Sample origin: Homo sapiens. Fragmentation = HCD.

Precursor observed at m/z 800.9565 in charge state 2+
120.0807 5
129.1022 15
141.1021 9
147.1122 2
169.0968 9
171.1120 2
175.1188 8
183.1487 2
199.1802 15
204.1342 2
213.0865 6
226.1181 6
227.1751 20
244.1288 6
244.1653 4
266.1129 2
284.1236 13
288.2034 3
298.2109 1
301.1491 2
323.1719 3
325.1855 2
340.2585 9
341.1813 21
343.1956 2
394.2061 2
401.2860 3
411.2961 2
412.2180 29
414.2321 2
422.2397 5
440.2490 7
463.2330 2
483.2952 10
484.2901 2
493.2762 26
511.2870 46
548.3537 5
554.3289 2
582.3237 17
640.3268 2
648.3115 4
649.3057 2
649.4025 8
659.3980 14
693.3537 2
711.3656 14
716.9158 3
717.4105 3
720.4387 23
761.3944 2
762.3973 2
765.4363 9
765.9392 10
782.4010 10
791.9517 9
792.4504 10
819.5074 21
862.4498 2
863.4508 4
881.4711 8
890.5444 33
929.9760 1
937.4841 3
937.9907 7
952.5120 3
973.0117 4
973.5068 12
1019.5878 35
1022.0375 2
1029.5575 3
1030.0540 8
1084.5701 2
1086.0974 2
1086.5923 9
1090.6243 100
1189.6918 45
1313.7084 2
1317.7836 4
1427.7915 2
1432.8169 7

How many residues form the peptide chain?
15 residues long.

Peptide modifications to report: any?
No reportable modification.

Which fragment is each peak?
y1 +R (175.1188); y2 +I (288.2034); y3 +L (401.2860); y4 +F (548.3537); y5 +T (649.4025); y6 +A (720.4387); y7 +V (819.5074); y8 +A (890.5444); y9 +E (1019.5878); y10 +A (1090.6243); y11 +V (1189.6918); y12 +K (1317.7836); y12++ (659.3980); y13 +D (1432.8169); y13++ (716.9158); y14++ +P (765.4363); b2 +AP (169.0968); b3 +D (284.1236); b4 +K (412.2180); b5 +V (511.2870); b6 +A (582.3237); b7 +E (711.3656); b8 +A (782.4010); b9 +V (881.4711); b10 +A (952.5120); b13 +TFL (1313.7084); b3-H2O (266.1129); b4-H2O (394.2061); b5-H2O (493.2762); b7-H2O (693.3537); a2 (141.1021); a5 (483.2952); a6 (554.3289); precursor-H2O++ (791.9517); int VA (171.1120); int LI-CO (199.1802); int PD (213.0865); int LI (227.1751); int DK (244.1288); int PDK (341.1813); int DKV (343.1956); int DKVA (414.2321); int PDKV (440.2490); int PDKVAE (640.3268); F immonium (120.0807); y14++ 13C (765.9392); precursor-H2O++ 13C (792.4504)

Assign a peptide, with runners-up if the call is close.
{"APDKVAEAVATFLIR": "99%"}